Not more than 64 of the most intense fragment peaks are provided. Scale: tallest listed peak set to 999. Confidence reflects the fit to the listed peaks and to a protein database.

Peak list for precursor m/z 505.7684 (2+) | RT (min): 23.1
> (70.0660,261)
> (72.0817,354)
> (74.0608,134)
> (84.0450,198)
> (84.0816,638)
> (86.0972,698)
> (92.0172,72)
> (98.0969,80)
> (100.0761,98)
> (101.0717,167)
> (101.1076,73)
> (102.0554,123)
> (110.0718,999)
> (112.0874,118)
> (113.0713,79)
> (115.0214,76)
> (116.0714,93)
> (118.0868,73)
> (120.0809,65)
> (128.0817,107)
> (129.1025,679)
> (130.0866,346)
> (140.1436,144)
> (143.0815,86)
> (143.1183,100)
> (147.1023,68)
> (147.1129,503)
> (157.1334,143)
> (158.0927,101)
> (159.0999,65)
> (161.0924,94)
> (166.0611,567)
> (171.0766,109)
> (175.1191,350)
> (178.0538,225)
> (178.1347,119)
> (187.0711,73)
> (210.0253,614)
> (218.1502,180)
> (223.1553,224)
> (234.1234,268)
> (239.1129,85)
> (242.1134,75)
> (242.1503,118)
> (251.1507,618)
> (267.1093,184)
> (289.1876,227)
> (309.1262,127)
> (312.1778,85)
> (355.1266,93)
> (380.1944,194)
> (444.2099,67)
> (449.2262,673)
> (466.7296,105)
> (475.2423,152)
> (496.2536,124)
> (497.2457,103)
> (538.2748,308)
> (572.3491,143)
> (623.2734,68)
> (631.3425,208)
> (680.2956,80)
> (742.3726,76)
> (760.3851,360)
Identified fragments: 72.08 is imm. V, 84.05 is imm. E-18, 84.08 is imm. K-17, 86.10 is imm. L/I, 101.11 is imm. K, 102.06 is imm. E, 110.07 is imm. H, 129.10 is y1-18, 130.09 is y1-17, 143.08 is int. AA, 147.11 is y1, 187.07 is int. EG, 218.15 is y2, 223.16 is a2, 239.11 is int. HE-28, 242.15 is int. VAA, 251.15 is b2, 267.11 is int. HE, 289.19 is y3, 380.19 is b3, 449.23 is y9^2, 623.27 is b6, 631.34 is y7, 742.37 is y8-18, 760.39 is y8
Putative peptide: IHEGEGVAAK
Confidence: 0.99
Also possible: nothing close
Modifications: none; Precursor mass error: +3.0 ppm; Explained intensity: 58%; Bond coverage: 7 of 9; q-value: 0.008; From protein: ATP-dependent Clp protease ATP-binding subunit ClpC1 (clpC1, A0R574); Precursor neutral mass: 1009.522 Da

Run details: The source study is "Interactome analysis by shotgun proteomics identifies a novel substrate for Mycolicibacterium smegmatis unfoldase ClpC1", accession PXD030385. Source organism: Mycolicibacterium smegmatis MC2 155. The sample: strain: MC2155; treatment: anti-FLAG co-immunoprecipitation. enzyme=trypsin. The mass spectrometer used for acquisition was Q Exactive.